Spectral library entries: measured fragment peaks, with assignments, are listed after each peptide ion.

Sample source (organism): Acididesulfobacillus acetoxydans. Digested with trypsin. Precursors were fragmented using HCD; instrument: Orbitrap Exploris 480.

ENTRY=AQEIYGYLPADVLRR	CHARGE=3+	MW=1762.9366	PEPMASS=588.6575
ProductMz rel. int. Annotation
   101.07     0.024 immonium Q
   120.08     0.037
   129.10     0.050
   136.08     0.239 immonium Y
   155.08     0.030
   166.05     0.062
   172.07     0.081
   172.11     0.044        a2
   175.12     0.138        y1
   183.08     0.291     b2-17
   200.10     0.551        b2
   215.14     0.092 internal EI-28
   221.09     0.051 internal YG
   241.08     0.029
   243.14     0.034 internal EI
   249.16     0.049 internal IY-28
   258.11     0.035 internal QE
   272.19     0.041      y4^2
   277.16     0.031 internal IY
   284.13     0.042 internal PAD
   285.16     0.064
   312.12     0.093     b3-17
   329.15     0.346        b3
   334.18     0.030 internal IYG
   384.16     0.111 internal YGY
   397.21     0.033 internal LPAD
   405.24     0.035   y7-17^2
   413.75     0.221      y7^2
   425.21     0.023     b4-17
   442.23     0.043        b4
   445.21     0.025
   469.25     0.032
   470.30     0.070
   470.79     0.064
   497.24     0.033 internal IYGY
   543.38     0.168        y4
   551.82     0.077      y9^2
   558.97     0.062
   559.31     0.083
   580.34     0.527     y10^2
   594.85     0.024
   598.29     0.024
   616.37     0.038
   626.29     0.028
   652.38     0.029 internal PADVLR
   653.36     0.023
   661.87     1.000     y11^2
   670.39     0.023
   718.41     0.425     y12^2
   718.91     0.429 y12^2 isotope
   729.45     0.054
   766.46     0.025
   773.93     0.149  y13-18^2
   782.93     0.827     y13^2
   808.48     0.029     y7-18
   809.47     0.181     y7-17
   826.49     0.177        y7
   838.45     0.132  y14-17^2
   892.52     0.113
   922.56     0.034     y8-17
   939.58     0.030        y8
  1142.64     0.026    y10-17
  1148.61     0.023
  1159.67     0.023       y10
Posterior probability: 99%